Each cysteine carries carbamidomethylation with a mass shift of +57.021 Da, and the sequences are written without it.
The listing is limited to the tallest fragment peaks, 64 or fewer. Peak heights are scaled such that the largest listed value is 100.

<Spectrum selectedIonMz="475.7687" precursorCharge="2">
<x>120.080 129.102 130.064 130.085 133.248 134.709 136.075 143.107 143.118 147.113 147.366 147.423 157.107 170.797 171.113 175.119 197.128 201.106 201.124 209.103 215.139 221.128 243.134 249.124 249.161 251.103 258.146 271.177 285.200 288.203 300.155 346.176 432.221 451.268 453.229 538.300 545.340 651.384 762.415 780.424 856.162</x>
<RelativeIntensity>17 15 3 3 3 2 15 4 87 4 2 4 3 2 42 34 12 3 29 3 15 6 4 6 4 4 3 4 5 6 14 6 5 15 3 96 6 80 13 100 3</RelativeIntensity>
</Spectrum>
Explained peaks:
* 175.119 = y1 +R
* 288.203 = y2 +I
* 451.268 = y3 +Y
* 538.300 = y4 +S
* 651.384 = y5 +I
* 780.424 = y6 +E
* 171.113 = b2 +GL
* 300.155 = b3 +E
* 157.107 = y1-H2O
* 271.177 = y2-NH3
* 762.415 = y6-H2O
* 143.118 = a2
* 201.124 = int(IS)
* 215.139 = int(LE-CO)
* 243.134 = int(LE)
* 251.103 = int(SY)
* 136.075 = imm Y
Suggested sequence: GLEISYIR - 0.99
Formula: C43H71N11O13
Monoisotopic mass: 949.5233 Da
Neutral mass: 949.523 Da
Specificity: one end was not made by the enzyme
Order not fixed by the main ion series: G1-L2

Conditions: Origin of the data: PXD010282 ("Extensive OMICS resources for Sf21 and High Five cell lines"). Species listed for the study: Spodoptera frugiperda and Trichoplusia ni. Sample details: strain: High Five; material: cells; extract: tryptic peptides, high pH reversed-phase prefractionated; method: MaxQuant Andromeda peak list, HCD FTMS. For digestion, trypsin was used. Peaks come from MaxQuant's processed lists, in which most multiply charged fragments are given as 1+.